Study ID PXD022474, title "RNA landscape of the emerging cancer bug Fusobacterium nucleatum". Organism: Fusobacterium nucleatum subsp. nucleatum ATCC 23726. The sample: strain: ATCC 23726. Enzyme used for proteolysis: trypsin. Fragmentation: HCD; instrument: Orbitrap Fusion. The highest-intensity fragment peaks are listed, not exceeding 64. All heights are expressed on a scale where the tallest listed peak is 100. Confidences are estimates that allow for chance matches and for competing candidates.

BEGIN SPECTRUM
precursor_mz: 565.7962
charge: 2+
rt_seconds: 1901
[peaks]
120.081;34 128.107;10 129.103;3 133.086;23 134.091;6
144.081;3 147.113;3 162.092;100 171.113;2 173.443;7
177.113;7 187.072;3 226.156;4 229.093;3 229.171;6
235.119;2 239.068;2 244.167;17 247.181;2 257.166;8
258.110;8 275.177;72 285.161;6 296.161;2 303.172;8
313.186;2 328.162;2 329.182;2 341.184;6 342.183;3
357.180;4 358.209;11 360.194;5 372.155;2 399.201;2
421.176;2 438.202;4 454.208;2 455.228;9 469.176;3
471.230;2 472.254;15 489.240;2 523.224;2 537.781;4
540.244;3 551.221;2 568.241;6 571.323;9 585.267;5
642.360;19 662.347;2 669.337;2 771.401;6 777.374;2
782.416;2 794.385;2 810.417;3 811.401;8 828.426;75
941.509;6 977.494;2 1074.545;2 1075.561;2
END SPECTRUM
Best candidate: (+42.01)-FIGEAVNNPK
P(correct): 75%
Other possibilities: other, 25%
Annotated peaks:
mz,ion
120.08,F immonium
129.10,y1-H2O
147.11,y1
162.09,a1
171.11,int IG
187.07,int GE
226.16,y2-H2O
229.09,int NN
244.17,y2
258.11,int GEA
275.18,a2
285.16,b2-H2O
303.17,b2
328.16,int VNN
341.18,y3-NH3
342.18,b3-H2O
357.18,int GEAV
358.21,y3
360.19,b3
399.20,int AVNN
455.23,y4-NH3
471.23,b4-H2O
472.25,y4
489.24,b4
571.32,y5
642.36,y6
771.40,y7
810.42,y8-H2O
811.40,y8-NH3
828.43,y8
941.51,y9